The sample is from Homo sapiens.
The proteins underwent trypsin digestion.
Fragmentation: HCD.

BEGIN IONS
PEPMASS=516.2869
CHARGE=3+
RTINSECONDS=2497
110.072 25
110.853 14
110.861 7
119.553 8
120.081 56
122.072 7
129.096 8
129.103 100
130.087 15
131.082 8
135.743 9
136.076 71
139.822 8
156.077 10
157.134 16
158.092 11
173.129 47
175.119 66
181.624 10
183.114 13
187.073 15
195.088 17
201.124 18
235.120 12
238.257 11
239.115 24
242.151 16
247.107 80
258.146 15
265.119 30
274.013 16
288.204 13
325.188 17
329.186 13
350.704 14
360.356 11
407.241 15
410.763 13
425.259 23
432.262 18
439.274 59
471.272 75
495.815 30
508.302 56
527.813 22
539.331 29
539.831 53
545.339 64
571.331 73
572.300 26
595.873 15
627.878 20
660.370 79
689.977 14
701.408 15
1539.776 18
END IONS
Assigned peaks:
| m/z | ion |
|---|---|
| 175.12 | y1 +R |
| 288.20 | y2 +I |
| 425.26 | y3 +H |
| 572.30 | y4 +M(ox) |
| 350.70 | y5^2 +K |
| 407.24 | y6^2 +L |
| 471.27 | y8^2 +GA |
| 527.81 | y9^2 +L |
| 571.33 | y10^2 +S |
| 627.88 | y11^2 +L |
| 158.09 | y1-17 |
| 508.30 | y4-64 |
| 439.27 | y8-64^2 |
| 495.82 | y9-64^2 |
| 539.33 | y10-64^2 |
| 595.87 | y11-64^2 |
| 265.12 | a2 |
| 242.15 | int. LGA |
| 258.15 | int. SLG |
| 110.07 | immonium H |
| 136.08 | immonium Y |
Best hit: EYLSLGALKM(ox)HIR
Conf.: almost certain, 99%
Monoisotopic mass: 1545.8337 Da | Cleavages seen: 10 of 12 | Organism: Homo sapiens | Neutral mass: 1545.839 Da